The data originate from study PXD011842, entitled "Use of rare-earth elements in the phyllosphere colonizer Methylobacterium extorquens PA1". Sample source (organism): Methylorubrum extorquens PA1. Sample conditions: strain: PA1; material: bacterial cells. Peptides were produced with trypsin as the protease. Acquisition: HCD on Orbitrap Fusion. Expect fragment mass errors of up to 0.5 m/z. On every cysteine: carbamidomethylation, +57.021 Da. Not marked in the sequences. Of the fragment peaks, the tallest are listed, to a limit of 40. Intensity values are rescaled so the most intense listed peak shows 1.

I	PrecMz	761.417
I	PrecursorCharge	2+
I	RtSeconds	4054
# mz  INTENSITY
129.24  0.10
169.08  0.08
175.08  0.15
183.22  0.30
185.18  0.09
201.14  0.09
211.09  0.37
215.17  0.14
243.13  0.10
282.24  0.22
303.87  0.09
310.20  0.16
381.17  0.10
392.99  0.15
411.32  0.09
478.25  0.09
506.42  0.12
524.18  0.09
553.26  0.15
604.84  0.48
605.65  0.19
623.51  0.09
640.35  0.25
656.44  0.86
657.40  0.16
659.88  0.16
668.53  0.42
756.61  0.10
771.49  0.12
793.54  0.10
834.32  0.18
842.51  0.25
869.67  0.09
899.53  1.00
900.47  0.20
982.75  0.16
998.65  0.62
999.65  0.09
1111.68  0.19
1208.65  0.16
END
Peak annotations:
mz,ion
175.08,y1
215.17,a2
243.13,b2
411.32,b4
506.42,b5-H2O
604.84,y12++
623.51,b6
640.35,y13++
656.44,y6
657.40,y6 iso1
771.49,y7
842.51,y8
899.53,y9
900.47,y9 iso1
998.65,y10
999.65,y10 iso1
1111.68,y11
1208.65,y12
Best candidate: EIAPLVGADPALAER (very strong, 99%)
Elemental formula: C67H112N18O22
Monoisotopic mass: 1520.8199 Da
Explained intensity: 59%
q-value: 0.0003
Protein: Glycine--tRNA ligase beta subunit (glyS, A0AAX3WDM2)
Residues: 378-392
Organism: Methylorubrum extorquens
Neutral mass: 1520.819 Da